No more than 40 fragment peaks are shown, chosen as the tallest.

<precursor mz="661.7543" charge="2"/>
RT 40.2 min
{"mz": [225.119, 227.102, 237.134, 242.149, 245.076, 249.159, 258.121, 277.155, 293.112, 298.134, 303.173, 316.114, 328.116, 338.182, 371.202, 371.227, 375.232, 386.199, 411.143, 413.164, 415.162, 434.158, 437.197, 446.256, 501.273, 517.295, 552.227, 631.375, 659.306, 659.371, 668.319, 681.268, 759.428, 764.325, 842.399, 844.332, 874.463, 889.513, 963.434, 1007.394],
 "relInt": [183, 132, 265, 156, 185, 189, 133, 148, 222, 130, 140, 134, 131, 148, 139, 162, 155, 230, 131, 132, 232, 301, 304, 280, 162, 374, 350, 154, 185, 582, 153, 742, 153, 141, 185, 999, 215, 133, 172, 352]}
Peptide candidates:
- EGEYYEDMMR, confident, 99%
Modifications: none; Calculated monoisotopic mass: 1321.4955 Da; Matched intensity: 31%; Backbone bonds with an ion: 5 of 9; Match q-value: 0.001; Observed mass: 1321.494 Da
Peak identities:
mz,ion
316.114,b3
437.197,y3
552.227,y4
681.268,y5
844.332,y6
1007.394,y7

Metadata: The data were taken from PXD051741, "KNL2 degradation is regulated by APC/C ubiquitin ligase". Sample origin: Arabidopsis thaliana. Sample conditions: extract: IgG bead affinity purification, in-gel tryptic digest. Digestion of the proteins employed trypsin. Instrument | maXis.